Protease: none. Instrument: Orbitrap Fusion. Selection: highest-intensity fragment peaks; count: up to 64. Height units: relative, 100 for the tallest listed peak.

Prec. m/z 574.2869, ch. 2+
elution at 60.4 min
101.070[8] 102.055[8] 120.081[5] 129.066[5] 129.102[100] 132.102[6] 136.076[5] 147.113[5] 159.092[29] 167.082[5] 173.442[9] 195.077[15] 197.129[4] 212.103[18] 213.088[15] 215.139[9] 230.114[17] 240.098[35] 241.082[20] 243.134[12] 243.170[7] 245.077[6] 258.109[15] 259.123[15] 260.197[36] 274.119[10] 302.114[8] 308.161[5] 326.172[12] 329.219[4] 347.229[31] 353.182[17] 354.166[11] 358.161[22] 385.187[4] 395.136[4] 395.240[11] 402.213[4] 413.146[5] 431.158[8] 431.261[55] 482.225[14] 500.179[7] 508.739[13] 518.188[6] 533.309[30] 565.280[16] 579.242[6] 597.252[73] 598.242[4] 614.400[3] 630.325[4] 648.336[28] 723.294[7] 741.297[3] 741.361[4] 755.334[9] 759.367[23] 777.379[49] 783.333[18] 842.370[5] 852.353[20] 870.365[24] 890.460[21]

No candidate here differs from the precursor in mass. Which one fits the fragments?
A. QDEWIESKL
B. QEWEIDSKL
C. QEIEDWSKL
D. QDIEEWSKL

(C)
How many b and y ions does each candidate match? 4 for A, 6 for B, 9 for C and 5 for D.

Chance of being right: 99%
Marked peaks: 132.102 -> y(1) +L; 260.197 -> y(2) +K; 347.229 -> y(3) +S; 533.309 -> y(4) +W; 648.336 -> y(5) +D; 777.379 -> y(6) +E; 890.460 -> y(7) +I; 258.109 -> b(2) +QE; 508.739 -> b(8)++; 243.170 -> y(2)-NH3; 329.219 -> y(3)-H2O; 630.325 -> y(5)-H2O; 759.367 -> y(6)-H2O; 240.098 -> b(2)-H2O; 241.082 -> b(2)-NH3; 353.182 -> b(3)-H2O; 354.166 -> b(3)-NH3; 482.225 -> b(4)-H2O; 597.252 -> b(5)-H2O; 598.242 -> b(5)-NH3; 783.333 -> b(6)-H2O; 870.365 -> b(7)-H2O; 101.070 -> a(1); 230.114 -> a(2); 565.280 -> precursor-H2O++; 215.139 -> internal EI-CO; 243.134 -> internal EI; 245.077 -> internal ED; 274.119 -> internal WS; 302.114 -> internal DW; 358.161 -> internal IED; 402.213 -> internal WSK; 413.146 -> internal EDW-H2O; 431.158 -> internal EDW; 518.188 -> internal EDWS; 102.055 -> immonium E; 159.092 -> immonium W